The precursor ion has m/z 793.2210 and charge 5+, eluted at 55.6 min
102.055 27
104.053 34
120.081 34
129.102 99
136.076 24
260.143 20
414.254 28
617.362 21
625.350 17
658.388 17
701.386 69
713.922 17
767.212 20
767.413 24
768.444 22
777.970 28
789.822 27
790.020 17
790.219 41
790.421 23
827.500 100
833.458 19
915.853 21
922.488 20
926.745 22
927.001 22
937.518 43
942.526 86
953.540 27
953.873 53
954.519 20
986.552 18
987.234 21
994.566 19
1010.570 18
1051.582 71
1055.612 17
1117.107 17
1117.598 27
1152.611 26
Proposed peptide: VMLDGKRSLAERIVYAAIDMANEGTDSIDPLEVITR
Certainty: uncertain
Marked peaks:
102.055 27 imm. E
104.053 34 imm. M
120.081 34 unassigned
129.102 99 unassigned
136.076 24 imm. Y
260.143 20 unassigned
414.254 28 y7++
617.362 21 y5
625.350 17 b17+++
658.388 17 unassigned
701.386 69 b19+++
713.922 17 unassigned
767.212 20 unassigned
767.413 24 unassigned
768.444 22 unassigned
777.970 28 unassigned
789.822 27 unassigned
790.020 17 unassigned
790.219 41 unassigned
790.421 23 unassigned
827.500 100 y7
833.458 19 unassigned
915.853 21 unassigned
922.488 20 unassigned
926.745 22 unassigned
927.001 22 unassigned
937.518 43 b17++
942.526 86 y8
953.540 27 unassigned
953.873 53 unassigned
954.519 20 unassigned
986.552 18 unassigned
987.234 21 unassigned
994.566 19 unassigned
1010.570 18 unassigned
1051.582 71 b19++
1055.612 17 y9
1117.107 17 b20++
1117.598 27 unassigned
1152.611 26 b21++

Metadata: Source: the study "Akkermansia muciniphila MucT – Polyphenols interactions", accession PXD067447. This sample is of Akkermansia muciniphila ATCC BAA-835 origin. The sample: strain: MucT (ATCC BAA-835); material: cells; medium: basal medium; treatment: vehicle control; time: 21 h. Cleavage enzyme: trypsin. The peptide ions were fragmented by HCD; the mass spectrometer was Orbitrap Exploris 480.